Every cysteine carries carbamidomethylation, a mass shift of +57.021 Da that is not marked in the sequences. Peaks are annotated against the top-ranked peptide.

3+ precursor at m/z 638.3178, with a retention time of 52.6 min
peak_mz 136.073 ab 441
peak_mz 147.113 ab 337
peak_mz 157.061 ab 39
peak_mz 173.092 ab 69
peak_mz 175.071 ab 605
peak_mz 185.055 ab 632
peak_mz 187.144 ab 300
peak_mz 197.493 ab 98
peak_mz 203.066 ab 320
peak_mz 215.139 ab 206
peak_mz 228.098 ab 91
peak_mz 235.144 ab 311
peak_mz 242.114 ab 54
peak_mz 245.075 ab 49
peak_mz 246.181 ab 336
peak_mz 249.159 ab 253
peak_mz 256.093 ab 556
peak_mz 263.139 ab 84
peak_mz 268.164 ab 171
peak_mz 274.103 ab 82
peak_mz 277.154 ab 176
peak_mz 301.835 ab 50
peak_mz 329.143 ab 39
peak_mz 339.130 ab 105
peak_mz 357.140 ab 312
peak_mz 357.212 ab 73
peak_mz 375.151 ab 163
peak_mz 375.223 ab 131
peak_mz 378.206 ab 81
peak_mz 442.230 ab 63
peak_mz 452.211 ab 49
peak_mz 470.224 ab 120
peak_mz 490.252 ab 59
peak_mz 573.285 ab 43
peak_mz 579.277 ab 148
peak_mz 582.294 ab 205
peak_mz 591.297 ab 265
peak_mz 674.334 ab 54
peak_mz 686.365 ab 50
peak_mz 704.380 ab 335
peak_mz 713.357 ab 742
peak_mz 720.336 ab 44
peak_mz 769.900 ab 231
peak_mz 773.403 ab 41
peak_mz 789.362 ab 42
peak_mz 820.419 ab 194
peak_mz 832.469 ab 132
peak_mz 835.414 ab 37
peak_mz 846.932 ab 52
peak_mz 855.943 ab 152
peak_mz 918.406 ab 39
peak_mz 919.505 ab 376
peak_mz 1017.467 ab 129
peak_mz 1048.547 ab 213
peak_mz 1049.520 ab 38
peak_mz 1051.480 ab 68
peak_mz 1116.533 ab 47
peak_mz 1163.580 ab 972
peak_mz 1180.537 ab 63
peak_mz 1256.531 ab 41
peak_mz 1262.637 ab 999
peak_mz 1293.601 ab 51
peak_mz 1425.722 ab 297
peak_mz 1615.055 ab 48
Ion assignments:
147.113  y1
246.181  y2
375.223  y3
490.252  y4
591.297  y5
704.380  y6
832.469  y7
919.505  y8
1048.547  y9
1163.580  y10
582.294  y10 2+
1262.637  y11
1425.722  y12
713.357  y12 2+
769.900  y13 2+
820.419  y14 2+
855.943  y15 2+
203.066  b2
274.103  b3
375.151  b4
357.212  y3-H2O
573.285  y5-H2O
686.365  y6-H2O
846.932  y15-H2O 2+
185.055  b2-H2O
256.093  b3-H2O
357.140  b4-H2O
470.224  b5-H2O
175.071  a2
173.092  internal-AT
187.144  internal-TL-CO
215.139  internal-TL
235.144  internal-YV-CO
245.075  internal-DE
249.159  internal-LY-CO
263.139  internal-YV
277.154  internal-LY
136.073  imm Y
Peptide candidates: {"DSATLYVDESKLTDEVK": 0.99}
Chemical formula: C82H133N19O33
Matched intensity: 86%
Taxon: Sordaria macrospora
Measured neutral mass: 1911.932 Da
Order not fixed by the main ion series: D1-S2

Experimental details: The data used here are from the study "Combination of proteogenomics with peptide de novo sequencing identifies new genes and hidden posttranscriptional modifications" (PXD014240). Taxonomy: Sordaria macrospora. Conditions of this sample: strain: R19027 (wild type); genotype: wild type; genome: PRJNA391581; material: mycelium; time: 7 days; medium: BMM liquid medium; method: trypsin digestion, pH 8. Proteins were digested with trypsin.